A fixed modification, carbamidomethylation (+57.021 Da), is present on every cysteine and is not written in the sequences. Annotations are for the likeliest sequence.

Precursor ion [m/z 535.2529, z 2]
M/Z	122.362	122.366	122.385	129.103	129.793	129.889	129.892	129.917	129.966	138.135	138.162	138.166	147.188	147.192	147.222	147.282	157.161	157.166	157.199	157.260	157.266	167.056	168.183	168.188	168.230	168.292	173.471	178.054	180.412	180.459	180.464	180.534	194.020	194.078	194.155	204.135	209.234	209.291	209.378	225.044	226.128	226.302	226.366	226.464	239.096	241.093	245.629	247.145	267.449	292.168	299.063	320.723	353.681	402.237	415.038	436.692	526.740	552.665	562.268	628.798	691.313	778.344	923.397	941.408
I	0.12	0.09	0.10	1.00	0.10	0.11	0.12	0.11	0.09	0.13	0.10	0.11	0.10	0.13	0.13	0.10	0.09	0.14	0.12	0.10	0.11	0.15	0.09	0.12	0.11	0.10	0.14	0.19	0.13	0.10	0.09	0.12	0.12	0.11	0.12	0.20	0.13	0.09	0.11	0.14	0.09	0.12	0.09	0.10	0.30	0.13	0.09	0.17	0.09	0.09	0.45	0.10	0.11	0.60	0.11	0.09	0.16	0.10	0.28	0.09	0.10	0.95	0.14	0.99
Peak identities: {"y2 +GK": 204.135, "y4 +PT": 402.237, "y5 +C": 562.268, "y6 +E": 691.313, "y7 +S": 778.344, "y8 +Y": 941.408, "b2 +KY": 292.168, "b8": 923.397, "y1-H2O": 129.103, "parent-NH3 2+": 526.740}
Top hit: KYSECPTGK, very strong, 99%
Mods: only the fixed ones; Monoisotopic mass: 1068.4910 Da; Precursor error: +0.2 ppm; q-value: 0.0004; Measured neutral mass: 1068.491 Da; Residues the ladder does not order: P6-T7

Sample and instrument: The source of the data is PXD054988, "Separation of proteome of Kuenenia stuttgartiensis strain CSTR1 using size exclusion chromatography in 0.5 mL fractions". Organism of origin: Candidatus Kuenenia stuttgartensis. Recorded for this sample: run type: fraction series; strain: CSTR1; material: cell extract; extract: size exclusion fraction F4 (0.5 mL); fraction: F4. Digestion was done with trypsin. The measurements used Orbitrap Fusion as the mass spectrometer and HCD for fragmentation.